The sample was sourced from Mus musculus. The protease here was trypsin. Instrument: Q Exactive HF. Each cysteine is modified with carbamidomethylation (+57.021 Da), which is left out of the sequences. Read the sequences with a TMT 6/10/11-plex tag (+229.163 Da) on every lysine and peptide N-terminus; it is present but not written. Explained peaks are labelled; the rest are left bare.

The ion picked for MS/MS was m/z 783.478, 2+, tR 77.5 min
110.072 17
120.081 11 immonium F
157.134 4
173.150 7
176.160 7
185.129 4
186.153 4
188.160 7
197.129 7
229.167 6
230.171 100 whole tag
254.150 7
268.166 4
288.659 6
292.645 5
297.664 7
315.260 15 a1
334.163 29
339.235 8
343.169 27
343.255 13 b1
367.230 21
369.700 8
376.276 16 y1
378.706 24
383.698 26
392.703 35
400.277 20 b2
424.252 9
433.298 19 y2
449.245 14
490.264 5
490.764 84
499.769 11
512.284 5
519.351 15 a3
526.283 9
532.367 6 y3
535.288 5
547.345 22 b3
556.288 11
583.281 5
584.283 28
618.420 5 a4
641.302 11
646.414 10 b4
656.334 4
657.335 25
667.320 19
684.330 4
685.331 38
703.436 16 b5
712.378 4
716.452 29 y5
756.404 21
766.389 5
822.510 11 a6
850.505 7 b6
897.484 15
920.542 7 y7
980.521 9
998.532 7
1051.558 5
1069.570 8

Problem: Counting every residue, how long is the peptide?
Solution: It has 11 residues.

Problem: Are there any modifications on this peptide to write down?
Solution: No, there is none to report.

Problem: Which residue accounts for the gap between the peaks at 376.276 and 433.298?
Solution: That is a gap of 57.022, so it matches glycine (G) (residue mass 57.021).

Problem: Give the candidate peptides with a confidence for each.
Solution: {"IGFVGFPSVGK": 0.99}